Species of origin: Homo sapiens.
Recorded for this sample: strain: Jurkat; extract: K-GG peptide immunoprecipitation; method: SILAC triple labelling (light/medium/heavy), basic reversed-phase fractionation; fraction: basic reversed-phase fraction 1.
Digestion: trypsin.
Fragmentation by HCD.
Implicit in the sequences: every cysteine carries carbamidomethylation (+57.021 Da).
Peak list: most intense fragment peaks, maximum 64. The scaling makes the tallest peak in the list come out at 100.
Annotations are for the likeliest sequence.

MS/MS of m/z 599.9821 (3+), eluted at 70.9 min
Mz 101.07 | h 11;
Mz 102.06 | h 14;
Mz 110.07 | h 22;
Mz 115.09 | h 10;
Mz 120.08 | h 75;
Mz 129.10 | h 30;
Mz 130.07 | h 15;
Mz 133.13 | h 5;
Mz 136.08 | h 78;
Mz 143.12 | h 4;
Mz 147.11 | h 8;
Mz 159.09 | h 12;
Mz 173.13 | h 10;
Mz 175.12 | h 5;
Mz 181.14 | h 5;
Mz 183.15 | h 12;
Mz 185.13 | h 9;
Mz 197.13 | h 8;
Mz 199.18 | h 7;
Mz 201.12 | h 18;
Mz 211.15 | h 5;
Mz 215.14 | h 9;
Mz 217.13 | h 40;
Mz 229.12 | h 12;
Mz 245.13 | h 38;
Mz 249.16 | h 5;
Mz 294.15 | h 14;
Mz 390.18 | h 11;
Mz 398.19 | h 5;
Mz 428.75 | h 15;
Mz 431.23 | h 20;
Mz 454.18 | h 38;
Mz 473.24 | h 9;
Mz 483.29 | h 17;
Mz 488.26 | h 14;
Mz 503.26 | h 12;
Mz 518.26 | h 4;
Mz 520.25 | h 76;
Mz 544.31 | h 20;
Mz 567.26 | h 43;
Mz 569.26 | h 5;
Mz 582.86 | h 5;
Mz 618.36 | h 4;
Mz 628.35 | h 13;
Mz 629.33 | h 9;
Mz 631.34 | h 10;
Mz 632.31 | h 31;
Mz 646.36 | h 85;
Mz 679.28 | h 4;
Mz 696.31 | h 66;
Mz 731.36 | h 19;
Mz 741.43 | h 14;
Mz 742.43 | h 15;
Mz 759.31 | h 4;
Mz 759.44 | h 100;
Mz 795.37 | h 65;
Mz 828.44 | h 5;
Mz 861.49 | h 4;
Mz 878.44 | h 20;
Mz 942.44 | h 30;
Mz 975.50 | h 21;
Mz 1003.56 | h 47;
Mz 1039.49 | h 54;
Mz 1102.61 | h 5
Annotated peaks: 147.11 is y1, 294.15 is y2, 454.18 is y3, 567.26 is y4, 696.31 is y5, 795.37 is y6, 398.19 is y6++, 942.44 is y7, 1039.49 is y8, 520.25 is y8++, 483.29 is b5, 646.36 is b6, 759.44 is b7, 428.75 is b8++, 1003.56 is b9, 129.10 is y1-H2O, 390.18 is y3-CH4SO, 503.26 is y4-CH4SO, 632.31 is y5-CH4SO, 679.28 is y5-NH3, 975.50 is y8-CH4SO, 488.26 is y8-CH4SO++, 628.35 is b6-H2O, 629.33 is b6-NH3, 741.43 is b7-H2O, 618.36 is a6, 183.15 is int PI-CO, 201.12 is int VE-CO, 211.15 is int PI, 217.13 is int PF-CO, 229.12 is int VE, 245.13 is int PF, 431.23 is int PIGY, 473.24 is int PFVE, 544.31 is int PIGYL, 102.06 is immonium E, 120.08 is immonium F, 136.08 is immonium Y
Peptide: KSPIGYLPFVEICM(+15.99)K, 99%
Mods: oxidation on M14 | Calculated monoisotopic mass: 1796.9205 Da | Matched intensity: 83% | Bonds covered: 10 of 14 | From protein: Vacuolar protein sorting-associated protein 16 homolog (VPS16, Q9H269) | Position in protein: 751-765 | Organism: Homo sapiens | Residues whose order the peaks leave open: K1-G5